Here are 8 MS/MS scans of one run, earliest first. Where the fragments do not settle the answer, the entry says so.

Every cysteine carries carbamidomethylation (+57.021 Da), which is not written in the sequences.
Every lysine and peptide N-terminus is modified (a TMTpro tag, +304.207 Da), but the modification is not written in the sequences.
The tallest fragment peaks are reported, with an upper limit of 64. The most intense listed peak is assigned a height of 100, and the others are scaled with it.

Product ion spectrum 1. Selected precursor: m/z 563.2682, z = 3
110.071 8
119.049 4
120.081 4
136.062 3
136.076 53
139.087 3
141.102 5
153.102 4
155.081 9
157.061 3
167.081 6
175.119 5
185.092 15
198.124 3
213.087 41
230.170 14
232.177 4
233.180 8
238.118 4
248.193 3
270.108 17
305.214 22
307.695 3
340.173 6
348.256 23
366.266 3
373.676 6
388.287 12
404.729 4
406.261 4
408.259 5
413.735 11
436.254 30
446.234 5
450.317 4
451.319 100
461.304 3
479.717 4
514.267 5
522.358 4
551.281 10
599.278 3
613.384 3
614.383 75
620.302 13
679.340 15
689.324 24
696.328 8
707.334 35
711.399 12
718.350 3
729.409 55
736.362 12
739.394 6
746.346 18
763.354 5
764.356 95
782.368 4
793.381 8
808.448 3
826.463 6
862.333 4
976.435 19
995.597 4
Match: MDS[Phospho]SGPDYK [0.85]; else MDSS[Phospho]GPDYK [0.15]
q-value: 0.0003; Protein: Membrane-associated guanylate kinase, WW and PDZ domain-containing protein 2 (Magi2, O88382); Taxon: Rattus norvegicus; Observed mass: 1686.783 Da
Annotated peaks (top candidate):
110.071 8 unknown
119.049 4 unknown
120.081 4 unknown
136.062 3 unknown
136.076 53 immonium Y
139.087 3 unknown
141.102 5 unknown
153.102 4 unknown
155.081 9 int GP
157.061 3 unknown
167.081 6 unknown
175.119 5 unknown
185.092 15 int PD-CO
198.124 3 unknown
213.087 41 int PD
230.170 14 unknown
232.177 4 unknown
233.180 8 unknown
238.118 4 unknown
248.193 3 unknown
270.108 17 int GPD
305.214 22 tag ion
307.695 3 y_2 2+
340.173 6 unknown
348.256 23 unknown
366.266 3 unknown
373.676 6 unknown
388.287 12 unknown
404.729 4 y_4-H2O 2+
406.261 4 unknown
408.259 5 a_1
413.735 11 y_4 2+
436.254 30 b_1
446.234 5 unknown
450.317 4 unknown
451.319 100 y_1
461.304 3 unknown
479.717 4 unknown
514.267 5 unknown
522.358 4 unknown
551.281 10 b_2
599.278 3 unknown
613.384 3 unknown
614.383 75 y_2
620.302 13 b_3-H3PO4
679.340 15 unknown
689.324 24 unknown
696.328 8 unknown
707.334 35 b_4-H3PO4
711.399 12 y_3-H2O
718.350 3 unknown
729.409 55 y_3
736.362 12 unknown
739.394 6 unknown
746.346 18 unknown
763.354 5 unknown
764.356 95 b_5-H3PO4
782.368 4 unknown
793.381 8 unknown
808.448 3 y_4-H2O
826.463 6 y_4
862.333 4 b_5
976.435 19 b_7-H3PO4
995.597 4 unknown

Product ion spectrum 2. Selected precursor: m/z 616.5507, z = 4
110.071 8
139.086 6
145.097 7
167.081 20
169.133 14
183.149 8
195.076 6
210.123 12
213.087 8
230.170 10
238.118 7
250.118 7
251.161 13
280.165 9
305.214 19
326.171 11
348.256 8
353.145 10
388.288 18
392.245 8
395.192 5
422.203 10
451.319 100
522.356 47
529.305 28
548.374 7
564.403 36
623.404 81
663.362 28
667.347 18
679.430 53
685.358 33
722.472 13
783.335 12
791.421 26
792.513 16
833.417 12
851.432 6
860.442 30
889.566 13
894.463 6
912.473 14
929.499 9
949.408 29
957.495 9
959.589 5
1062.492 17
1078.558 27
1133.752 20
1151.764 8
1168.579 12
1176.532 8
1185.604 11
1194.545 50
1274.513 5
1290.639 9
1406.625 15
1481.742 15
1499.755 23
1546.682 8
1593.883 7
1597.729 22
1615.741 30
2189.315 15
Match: SHSS[Phospho]PSLNPDAS[Phospho]PVTAK [0.55]; else SHS[Phospho]SPSLNPDAS[Phospho]PVTAK [0.20]; else SHSS[Phospho]PS[Phospho]LNPDASPVTAK [0.15]; else SHS[Phospho]SPS[Phospho]LNPDASPVTAK [0.05]
Protein: Pleckstrin and Sec7 domain containing 3 (Psd3, A0A8I5Y8H6); Taxon: Rattus norvegicus; Observed mass: 2462.174 Da
Annotated peaks (top candidate):
110.071 8 immonium H
139.086 6 unknown
145.097 7 unknown
167.081 20 unknown
169.133 14 unknown
183.149 8 unknown
195.076 6 unknown
210.123 12 unknown
213.087 8 unknown
230.170 10 unknown
238.118 7 unknown
250.118 7 unknown
251.161 13 unknown
280.165 9 unknown
305.214 19 tag ion
326.171 11 unknown
348.256 8 unknown
353.145 10 unknown
388.288 18 unknown
392.245 8 b_1
395.192 5 unknown
422.203 10 unknown
451.319 100 y_1
522.356 47 y_2
529.305 28 b_2
548.374 7 unknown
564.403 36 unknown
623.404 81 y_3
663.362 28 unknown
667.347 18 unknown
679.430 53 unknown
685.358 33 b_4-H3PO4
722.472 13 y_4
783.335 12 b_4
791.421 26 unknown
792.513 16 unknown
833.417 12 unknown
851.432 6 unknown
860.442 30 unknown
889.566 13 unknown
894.463 6 unknown
912.473 14 unknown
929.499 9 unknown
949.408 29 b_6-H2O
957.495 9 unknown
959.589 5 y_7-H3PO4
1062.492 17 b_7-H2O
1078.558 27 unknown
1133.752 20 unknown
1151.764 8 unknown
1168.579 12 unknown
1176.532 8 b_8-H2O
1185.604 11 unknown
1194.545 50 b_8
1274.513 5 unknown
1290.639 9 unknown
1406.625 15 b_10
1481.742 15 unknown
1499.755 23 unknown
1546.682 8 b_12-H3PO4
1593.883 7 unknown
1597.729 22 unknown
1615.741 30 unknown
2189.315 15 unknown

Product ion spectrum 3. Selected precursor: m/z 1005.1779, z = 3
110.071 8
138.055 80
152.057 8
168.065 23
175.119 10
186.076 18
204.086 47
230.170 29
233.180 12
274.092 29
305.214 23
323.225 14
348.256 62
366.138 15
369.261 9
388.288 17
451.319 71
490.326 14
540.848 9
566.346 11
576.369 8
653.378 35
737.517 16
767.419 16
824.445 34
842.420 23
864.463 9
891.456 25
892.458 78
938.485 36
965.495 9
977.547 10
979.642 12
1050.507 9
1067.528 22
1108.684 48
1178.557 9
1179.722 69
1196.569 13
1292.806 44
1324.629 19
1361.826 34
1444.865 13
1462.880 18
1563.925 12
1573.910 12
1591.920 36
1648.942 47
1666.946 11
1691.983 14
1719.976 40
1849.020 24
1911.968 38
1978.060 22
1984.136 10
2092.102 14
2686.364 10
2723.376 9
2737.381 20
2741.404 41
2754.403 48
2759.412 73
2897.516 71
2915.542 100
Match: KLEEALS[Phospho]TEGAEENGNSDK [0.75]; else KLEEALST[Phospho]EGAEENGNSDK [0.25]
Protein: Protein phosphatase 1G (Ppm1g, F1LNI5); Taxon: Rattus norvegicus; Observed mass: 3012.512 Da
Annotated peaks (top candidate):
110.071 8 unknown
138.055 80 unknown
152.057 8 unknown
168.065 23 unknown
175.119 10 unknown
186.076 18 unknown
204.086 47 unknown
230.170 29 unknown
233.180 12 unknown
274.092 29 unknown
305.214 23 tag ion
323.225 14 unknown
348.256 62 unknown
366.138 15 unknown
369.261 9 b_1 2+
388.288 17 unknown
451.319 71 y_1
490.326 14 b_3 2+
540.848 9 unknown
566.346 11 y_2
576.369 8 unknown
653.378 35 y_3
737.517 16 b_1
767.419 16 y_4
824.445 34 y_5
842.420 23 unknown
864.463 9 unknown
891.456 25 unknown
892.458 78 unknown
938.485 36 y_6
965.495 9 b_12-NH3 2+
977.547 10 unknown
979.642 12 b_3
1050.507 9 y_7-NH3
1067.528 22 y_7
1108.684 48 b_4
1178.557 9 y_8-H2O
1179.722 69 b_5
1196.569 13 y_8
1292.806 44 b_6
1324.629 19 y_10
1361.826 34 b_7-H3PO4
1444.865 13 unknown
1462.880 18 b_8-H3PO4
1563.925 12 unknown
1573.910 12 unknown
1591.920 36 b_9-H3PO4
1648.942 47 b_10-H3PO4
1666.946 11 unknown
1691.983 14 unknown
1719.976 40 b_11-H3PO4
1849.020 24 b_12-H3PO4
1911.968 38 unknown
1978.060 22 b_13-H3PO4
1984.136 10 unknown
2092.102 14 b_14-H3PO4
2686.364 10 unknown
2723.376 9 unknown
2737.381 20 unknown
2741.404 41 unknown
2754.403 48 unknown
2759.412 73 unknown
2897.516 71 unknown
2915.542 100 unknown

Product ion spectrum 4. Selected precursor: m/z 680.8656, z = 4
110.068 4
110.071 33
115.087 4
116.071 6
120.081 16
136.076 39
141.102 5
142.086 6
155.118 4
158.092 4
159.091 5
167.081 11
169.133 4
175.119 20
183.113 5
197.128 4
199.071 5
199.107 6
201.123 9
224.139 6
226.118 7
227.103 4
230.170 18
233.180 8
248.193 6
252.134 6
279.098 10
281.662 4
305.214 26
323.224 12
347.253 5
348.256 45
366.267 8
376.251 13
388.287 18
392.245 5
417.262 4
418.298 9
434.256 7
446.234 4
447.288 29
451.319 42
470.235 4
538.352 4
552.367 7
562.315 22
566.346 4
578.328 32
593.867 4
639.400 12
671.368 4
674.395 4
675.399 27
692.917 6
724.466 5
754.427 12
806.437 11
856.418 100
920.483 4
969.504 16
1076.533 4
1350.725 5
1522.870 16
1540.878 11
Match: AAMYDIISS[Phospho]PTKDSTK [0.80]; else AAMYDIIS[Phospho]SPTKDSTK [0.20]
Protein: Nipped-B protein (Nipbl, A0A0G2K0J4); Taxon: Rattus norvegicus; Observed mass: 2719.433 Da
Annotated peaks (top candidate):
110.068 4 unknown
110.071 33 unknown
115.087 4 unknown
116.071 6 unknown
120.081 16 unknown
136.076 39 immonium Y
141.102 5 unknown
142.086 6 unknown
155.118 4 unknown
158.092 4 unknown
159.091 5 unknown
167.081 11 unknown
169.133 4 unknown
175.119 20 unknown
183.113 5 int IS-H2O
197.128 4 unknown
199.071 5 unknown
199.107 6 int PT
201.123 9 int IS
224.139 6 unknown
226.118 7 unknown
227.103 4 unknown
230.170 18 unknown
233.180 8 unknown
248.193 6 unknown
252.134 6 unknown
279.098 10 int YD
281.662 4 unknown
305.214 26 tag ion
323.224 12 unknown
347.253 5 unknown
348.256 45 a_1
366.267 8 unknown
376.251 13 b_1
388.287 18 unknown
392.245 5 unknown
417.262 4 unknown
418.298 9 unknown
434.256 7 unknown
446.234 4 unknown
447.288 29 b_2
451.319 42 y_1
470.235 4 unknown
538.352 4 unknown
552.367 7 y_2
562.315 22 unknown
566.346 4 unknown
578.328 32 b_3
593.867 4 y_5 2+
639.400 12 y_3
671.368 4 unknown
674.395 4 unknown
675.399 27 unknown
692.917 6 y_7 2+
724.466 5 unknown
754.427 12 y_4
806.437 11 unknown
856.418 100 b_5
920.483 4 unknown
969.504 16 b_6
1076.533 4 b_14-NH3 2+
1350.725 5 unknown
1522.870 16 unknown
1540.878 11 y_9-H3PO4

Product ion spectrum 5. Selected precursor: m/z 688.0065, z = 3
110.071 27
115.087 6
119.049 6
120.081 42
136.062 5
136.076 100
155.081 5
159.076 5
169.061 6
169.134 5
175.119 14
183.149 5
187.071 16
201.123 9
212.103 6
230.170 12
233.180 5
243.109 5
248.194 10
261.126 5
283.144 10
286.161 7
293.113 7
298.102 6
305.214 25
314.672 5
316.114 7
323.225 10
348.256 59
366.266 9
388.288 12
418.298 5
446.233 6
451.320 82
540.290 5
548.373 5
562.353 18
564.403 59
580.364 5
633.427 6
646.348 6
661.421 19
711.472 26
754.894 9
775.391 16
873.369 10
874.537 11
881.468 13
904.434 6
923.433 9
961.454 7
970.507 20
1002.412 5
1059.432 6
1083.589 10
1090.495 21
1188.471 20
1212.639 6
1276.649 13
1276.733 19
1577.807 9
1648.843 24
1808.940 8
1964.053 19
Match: S[Phospho]NTGEEGEYFLK [0.50]; else SNT[Phospho]GEEGEYFLK [0.50]
Protein: NOVA alternative splicing regulator 2 (Nova2, F1M4H5); Taxon: Rattus norvegicus; Observed mass: 2060.998 Da
Annotated peaks (top candidate):
110.071 27 unknown
115.087 6 unknown
119.049 6 unknown
120.081 42 immonium F
136.062 5 unknown
136.076 100 immonium Y
155.081 5 unknown
159.076 5 int TG
169.061 6 int GE-H2O
169.134 5 unknown
175.119 14 unknown
183.149 5 unknown
187.071 16 int GE
201.123 9 unknown
212.103 6 unknown
230.170 12 unknown
233.180 5 unknown
243.109 5 unknown
248.194 10 unknown
261.126 5 unknown
283.144 10 unknown
286.161 7 unknown
293.113 7 int EY
298.102 6 int GEE-H2O
305.214 25 tag ion
314.672 5 unknown
316.114 7 int GEE
323.225 10 unknown
348.256 59 unknown
366.266 9 unknown
388.288 12 unknown
418.298 5 unknown
446.233 6 unknown
451.320 82 y_1
540.290 5 unknown
548.373 5 unknown
562.353 18 unknown
564.403 59 y_2
580.364 5 unknown
633.427 6 unknown
646.348 6 b_4-H3PO4
661.421 19 unknown
711.472 26 y_3
754.894 9 unknown
775.391 16 b_5-H3PO4
873.369 10 b_5
874.537 11 y_4
881.468 13 unknown
904.434 6 b_6-H3PO4
923.433 9 unknown
961.454 7 b_7-H3PO4
970.507 20 unknown
1002.412 5 b_6
1059.432 6 b_7
1083.589 10 unknown
1090.495 21 b_8-H3PO4
1188.471 20 b_8
1212.639 6 unknown
1276.649 13 unknown
1276.733 19 unknown
1577.807 9 unknown
1648.843 24 unknown
1808.940 8 unknown
1964.053 19 unknown

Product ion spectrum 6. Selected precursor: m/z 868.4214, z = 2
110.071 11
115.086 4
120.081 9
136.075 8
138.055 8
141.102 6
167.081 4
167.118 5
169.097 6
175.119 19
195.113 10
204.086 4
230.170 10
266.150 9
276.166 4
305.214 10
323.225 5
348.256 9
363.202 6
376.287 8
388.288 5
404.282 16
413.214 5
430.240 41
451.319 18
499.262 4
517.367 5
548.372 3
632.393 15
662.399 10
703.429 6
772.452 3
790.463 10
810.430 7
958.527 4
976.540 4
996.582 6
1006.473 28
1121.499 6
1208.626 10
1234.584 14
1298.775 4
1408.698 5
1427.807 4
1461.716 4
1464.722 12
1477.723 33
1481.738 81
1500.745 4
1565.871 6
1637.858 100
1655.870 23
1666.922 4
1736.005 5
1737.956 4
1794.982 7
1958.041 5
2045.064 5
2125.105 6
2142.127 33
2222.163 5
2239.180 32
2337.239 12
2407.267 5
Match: VLDASWYS[Phospho]PGTR [0.99]
Protein: Thiosulfate sulfurtransferase (Tst, P24329); Taxon: Rattus norvegicus; Observed mass: 1734.828 Da
Annotated peaks:
110.071 11 unknown
115.086 4 unknown
120.081 9 unknown
136.075 8 immonium Y
138.055 8 unknown
141.102 6 unknown
167.081 4 unknown
167.118 5 unknown
169.097 6 unknown
175.119 19 y_1
195.113 10 unknown
204.086 4 unknown
230.170 10 unknown
266.150 9 unknown
276.166 4 y_2
305.214 10 tag ion
323.225 5 unknown
348.256 9 unknown
363.202 6 unknown
376.287 8 a_1
388.288 5 unknown
404.282 16 b_1
413.214 5 y_4-NH3
430.240 41 y_4
451.319 18 unknown
499.262 4 y_5-H3PO4
517.367 5 b_2
548.372 3 unknown
632.393 15 b_3
662.399 10 unknown
703.429 6 b_4
772.452 3 b_5-H2O
790.463 10 b_5
810.430 7 unknown
958.527 4 b_6-H2O
976.540 4 b_6
996.582 6 unknown
1006.473 28 y_9-H3PO4
1121.499 6 y_10-H3PO4
1208.626 10 b_8-H3PO4
1234.584 14 y_11-H3PO4
1298.775 4 unknown
1408.698 5 unknown
1427.807 4 unknown
1461.716 4 unknown
1464.722 12 unknown
1477.723 33 unknown
1481.738 81 unknown
1500.745 4 unknown
1565.871 6 unknown
1637.858 100 unknown
1655.870 23 unknown
1666.922 4 unknown
1736.005 5 unknown
1737.956 4 unknown
1794.982 7 unknown
1958.041 5 unknown
2045.064 5 unknown
2125.105 6 unknown
2142.127 33 unknown
2222.163 5 unknown
2239.180 32 unknown
2337.239 12 unknown
2407.267 5 unknown

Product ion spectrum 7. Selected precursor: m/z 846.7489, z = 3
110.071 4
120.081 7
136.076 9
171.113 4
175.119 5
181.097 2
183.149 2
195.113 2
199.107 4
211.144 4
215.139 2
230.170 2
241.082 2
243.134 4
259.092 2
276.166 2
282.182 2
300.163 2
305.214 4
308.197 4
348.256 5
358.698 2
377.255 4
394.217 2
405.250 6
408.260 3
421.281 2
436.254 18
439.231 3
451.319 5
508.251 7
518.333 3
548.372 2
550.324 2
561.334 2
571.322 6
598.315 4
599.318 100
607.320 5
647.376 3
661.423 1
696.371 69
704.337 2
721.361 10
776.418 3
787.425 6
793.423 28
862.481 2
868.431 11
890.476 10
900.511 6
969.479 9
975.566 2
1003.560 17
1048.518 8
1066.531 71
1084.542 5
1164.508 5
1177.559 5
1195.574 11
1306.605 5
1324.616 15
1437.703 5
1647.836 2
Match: MYPPPLIEEPTFNVS[Phospho]YTR [0.99]
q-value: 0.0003; Protein: WW domain binding protein VOPP1 (Vopp1, B5DEK8); Taxon: Rattus norvegicus; Observed mass: 2537.225 Da
Annotated peaks:
110.071 4 unknown
120.081 7 immonium F
136.076 9 immonium Y
171.113 4 int PT-CO
175.119 5 y_1
181.097 2 int PT-H2O
183.149 2 int PL-CO
195.113 2 int PP
199.107 4 int PT
211.144 4 int PL
215.139 2 int IE-CO
230.170 2 unknown
241.082 2 int EE-H2O
243.134 4 int IE
259.092 2 int EE
276.166 2 y_2
282.182 2 unknown
300.163 2 unknown
305.214 4 tag ion
308.197 4 int PPL
348.256 5 unknown
358.698 2 unknown
377.255 4 unknown
394.217 2 unknown
405.250 6 int PPPL
408.260 3 a_1
421.281 2 int PPLI
436.254 18 b_1
439.231 3 y_3
451.319 5 unknown
508.251 7 y_4-H3PO4
518.333 3 int PPPLI
548.372 2 unknown
550.324 2 int PPLIE
561.334 2 unknown
571.322 6 a_2
598.315 4 unknown
599.318 100 b_2
607.320 5 y_5-H3PO4
647.376 3 int PPPLIE
661.423 1 unknown
696.371 69 b_3
704.337 2 unknown
721.361 10 y_6-H3PO4
776.418 3 unknown
787.425 6 unknown
793.423 28 b_4
862.481 2 a_5
868.431 11 y_7-H3PO4
890.476 10 b_5
900.511 6 unknown
969.479 9 y_8-H3PO4
975.566 2 a_6
1003.560 17 b_6
1048.518 8 unknown
1066.531 71 y_9-H3PO4
1084.542 5 unknown
1164.508 5 y_9
1177.559 5 unknown
1195.574 11 y_10-H3PO4
1306.605 5 unknown
1324.616 15 y_11-H3PO4
1437.703 5 y_12-H3PO4
1647.836 2 y_14-H3PO4

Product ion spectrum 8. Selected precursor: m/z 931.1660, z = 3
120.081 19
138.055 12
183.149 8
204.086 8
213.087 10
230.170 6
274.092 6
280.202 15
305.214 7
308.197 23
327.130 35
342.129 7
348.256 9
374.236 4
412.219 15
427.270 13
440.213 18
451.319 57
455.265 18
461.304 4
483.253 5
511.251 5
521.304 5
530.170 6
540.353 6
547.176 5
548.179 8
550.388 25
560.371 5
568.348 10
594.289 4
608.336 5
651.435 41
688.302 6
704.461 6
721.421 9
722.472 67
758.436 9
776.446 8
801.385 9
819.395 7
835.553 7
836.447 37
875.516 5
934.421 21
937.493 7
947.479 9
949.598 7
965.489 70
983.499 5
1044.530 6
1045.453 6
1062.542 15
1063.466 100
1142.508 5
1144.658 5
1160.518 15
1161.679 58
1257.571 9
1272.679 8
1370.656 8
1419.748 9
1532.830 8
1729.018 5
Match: S[Phospho]FSLDEPPLFIPDNIATVK [0.98]
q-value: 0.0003; Protein: PHD finger protein 3 (Phf3, D3ZKI5); Taxon: Rattus norvegicus; Observed mass: 2790.476 Da
Annotated peaks:
120.081 19 immonium F
138.055 12 unknown
183.149 8 unknown
204.086 8 unknown
213.087 10 int PD
230.170 6 unknown
274.092 6 unknown
280.202 15 unknown
305.214 7 tag ion
308.197 23 int PPL
327.130 35 int PDN
342.129 7 int DEP
348.256 9 unknown
374.236 4 unknown
412.219 15 unknown
427.270 13 unknown
440.213 18 int IPDN
451.319 57 y_1
455.265 18 int PPLF
461.304 4 unknown
483.253 5 unknown
511.251 5 int PDNIA
521.304 5 b_2-H3PO4
530.170 6 unknown
540.353 6 unknown
547.176 5 unknown
548.179 8 unknown
550.388 25 y_2
560.371 5 unknown
568.348 10 int PPLFI
594.289 4 unknown
608.336 5 b_3-H3PO4
651.435 41 y_3
688.302 6 b_3-H2O
704.461 6 y_4-H2O
721.421 9 b_4-H3PO4
722.472 67 y_4
758.436 9 unknown
776.446 8 unknown
801.385 9 b_4-H2O
819.395 7 b_4
835.553 7 y_5
836.447 37 b_5-H3PO4
875.516 5 unknown
934.421 21 b_5
937.493 7 unknown
947.479 9 unknown
949.598 7 y_6
965.489 70 b_6-H3PO4
983.499 5 unknown
1044.530 6 unknown
1045.453 6 b_6-H2O
1062.542 15 b_7-H3PO4
1063.466 100 b_6
1142.508 5 b_7-H2O
1144.658 5 y_8-NH3
1160.518 15 b_7
1161.679 58 y_8
1257.571 9 b_8
1272.679 8 b_9-H3PO4
1370.656 8 b_9
1419.748 9 b_10-H3PO4
1532.830 8 b_11-H3PO4
1729.018 5 y_13

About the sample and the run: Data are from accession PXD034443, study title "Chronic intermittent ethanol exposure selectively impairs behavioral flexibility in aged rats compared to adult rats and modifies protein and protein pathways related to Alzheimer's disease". The sample is from Rattus norvegicus. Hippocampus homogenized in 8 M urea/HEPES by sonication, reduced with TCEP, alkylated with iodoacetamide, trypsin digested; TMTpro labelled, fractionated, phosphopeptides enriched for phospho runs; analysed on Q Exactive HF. Recorded for this sample: material: hippocampus; time: aged (70 weeks old at start); extract: phosphopeptide enrichment; tmt mix: ethanol gavage and water gavage rats; fraction: 5. The protein sample was treated with trypsin for digestion. The measurements were made on Q Exactive HF.